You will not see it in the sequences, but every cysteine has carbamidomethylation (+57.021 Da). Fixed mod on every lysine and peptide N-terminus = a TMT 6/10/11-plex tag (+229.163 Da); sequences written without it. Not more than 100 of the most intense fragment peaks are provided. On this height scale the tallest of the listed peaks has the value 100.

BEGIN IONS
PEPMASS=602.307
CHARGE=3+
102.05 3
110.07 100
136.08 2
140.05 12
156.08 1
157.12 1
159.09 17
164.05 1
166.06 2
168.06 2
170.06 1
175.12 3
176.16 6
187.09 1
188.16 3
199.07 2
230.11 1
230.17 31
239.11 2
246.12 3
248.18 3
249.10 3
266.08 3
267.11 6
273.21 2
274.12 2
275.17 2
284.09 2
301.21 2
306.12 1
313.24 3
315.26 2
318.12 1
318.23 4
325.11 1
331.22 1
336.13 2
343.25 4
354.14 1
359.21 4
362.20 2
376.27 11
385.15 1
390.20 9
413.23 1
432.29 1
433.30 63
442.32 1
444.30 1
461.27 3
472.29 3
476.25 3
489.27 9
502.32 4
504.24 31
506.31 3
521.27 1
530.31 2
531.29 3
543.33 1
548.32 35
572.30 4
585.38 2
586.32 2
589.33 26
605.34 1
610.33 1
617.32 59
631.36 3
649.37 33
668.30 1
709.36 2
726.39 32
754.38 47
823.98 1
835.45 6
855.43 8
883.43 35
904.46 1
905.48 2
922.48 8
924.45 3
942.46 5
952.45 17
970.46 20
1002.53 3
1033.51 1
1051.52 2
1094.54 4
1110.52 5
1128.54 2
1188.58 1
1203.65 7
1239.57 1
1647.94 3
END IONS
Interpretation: CNIHESWTN(deam)GK (0.99)
Modifications: deamidation on N9
Formula: C72[13C]8H123N19[15N]2O24S
Share of listed intensity explained: 81%
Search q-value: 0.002
Observed mass: 1803.899 Da
Order not fixed by the main ion series: none
Matched peaks: [(102.05, "E immonium"), (110.07, "H immonium"), (159.09, "W immonium"), (230.17, "tag ion"), (239.11, "internal HE-CO"), (246.12, "internal SW-CO"), (249.10, "internal HE-H2O"), (267.11, "internal HE"), (274.12, "internal SW"), (336.13, "internal HES-H2O"), (354.14, "internal HES"), (362.20, "a1"), (376.27, "y1"), (390.20, "b1"), (433.30, "y2"), (476.25, "a2"), (504.24, "b2"), (530.31, "y3-H2O"), (531.29, "y3-NH3"), (548.32, "y3"), (589.33, "a3"), (617.32, "b3"), (631.36, "y4-H2O"), (649.37, "y4"), (726.39, "a4"), (754.38, "b4"), (835.45, "y5"), (855.43, "a5"), (883.43, "b5"), (922.48, "y6"), (942.46, "a6"), (952.45, "b6-H2O"), (970.46, "b6"), (1033.51, "y7-H2O"), (1051.52, "y7"), (1188.58, "y8"), (1239.57, "b8-H2O")]

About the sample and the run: The sample material stems from Nematostella vectensis. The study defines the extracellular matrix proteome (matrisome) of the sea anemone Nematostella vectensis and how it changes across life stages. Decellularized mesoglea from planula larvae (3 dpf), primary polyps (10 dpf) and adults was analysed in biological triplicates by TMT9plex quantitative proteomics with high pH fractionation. Sample details: material: decellularized mesoglea (extracellular matrix). Proteolytic enzyme: trypsin. Analysis was carried out on Q Exactive.